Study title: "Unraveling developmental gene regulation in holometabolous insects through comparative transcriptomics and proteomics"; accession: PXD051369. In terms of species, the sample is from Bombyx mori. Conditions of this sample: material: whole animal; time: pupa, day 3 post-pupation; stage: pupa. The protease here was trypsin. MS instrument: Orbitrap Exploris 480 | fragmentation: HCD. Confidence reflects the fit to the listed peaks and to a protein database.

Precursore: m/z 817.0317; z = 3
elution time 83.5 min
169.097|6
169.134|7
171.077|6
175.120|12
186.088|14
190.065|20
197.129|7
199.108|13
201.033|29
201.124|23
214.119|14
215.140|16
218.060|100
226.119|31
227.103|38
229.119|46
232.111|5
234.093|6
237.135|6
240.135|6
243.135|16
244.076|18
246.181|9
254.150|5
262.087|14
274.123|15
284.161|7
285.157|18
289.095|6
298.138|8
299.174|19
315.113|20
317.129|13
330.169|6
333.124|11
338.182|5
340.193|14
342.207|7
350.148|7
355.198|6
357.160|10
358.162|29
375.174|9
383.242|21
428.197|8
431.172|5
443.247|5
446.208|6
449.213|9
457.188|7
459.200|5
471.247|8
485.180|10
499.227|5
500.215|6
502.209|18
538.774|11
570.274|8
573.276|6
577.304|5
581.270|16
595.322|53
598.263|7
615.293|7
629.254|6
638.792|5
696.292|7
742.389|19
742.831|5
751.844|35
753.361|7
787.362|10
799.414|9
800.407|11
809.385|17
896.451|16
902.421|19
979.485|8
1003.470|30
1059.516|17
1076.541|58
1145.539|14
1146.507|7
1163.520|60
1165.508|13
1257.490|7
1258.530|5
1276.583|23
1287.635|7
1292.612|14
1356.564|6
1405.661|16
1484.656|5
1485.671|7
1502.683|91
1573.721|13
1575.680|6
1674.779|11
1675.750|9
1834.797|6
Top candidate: GC[+57.0215]VNALC[+57.0215]TAPEIC[+57.0215]TC[+57.0215]FPDHVK (99%)
Calculated mass: 2448.0694 Da; Precursor mass error: +1.6 ppm; Explained intensity: 54%; Bond coverage: 15 of 20; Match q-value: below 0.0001; Protein: Fibrillin-like protein (AD10, Q8WPH3); Location: 121-141; Species: Bombyx mori; Measured neutral mass: 2448.073 Da; Order not shown by the fragments: G1-C2, P10-E11, I12-C13, P17-D18, V20-K21
Peak identities: 246.181: y2, 383.242: y3, 595.322: y5, 742.389: y6, 902.421: y7, 1003.470: y8, 1276.583: y10, 638.792: y10(2+), 1502.683: y12, 751.844: y12(2+), 1573.721: y13, 787.362: y13(2+), 1674.779: y14, 1834.797: y15, 218.060: b2, 317.129: b3, 431.172: b4, 502.209: b5, 615.293: b6, 485.180: b5-NH3, 598.263: b6-NH3, 190.065: a2, 169.097: int. AP, 186.088: int. NA, 199.108: int. PE-CO, 214.119: int. VN, 215.140: int. EI-CO, 227.103: int. PE, 234.093: int. C[+57.0215]T-CO, 237.135: int. HV, 243.135: int. EI, 244.076: int. C[+57.0215]T-H2O, 262.087: int. C[+57.0215]T, 274.123: int. LC[+57.0215], 285.157: int. VNA, 298.138: int. APE, 299.174: int. NAL, 315.113: int. C[+57.0215]TA-H2O, 333.124: int. C[+57.0215]TA, 350.148: int. PDH, 446.208: int. ALC[+57.0215]T, 449.213: int. PDHV, 459.200: int. NALC[+57.0215], 500.215: int. PEIC[+57.0215]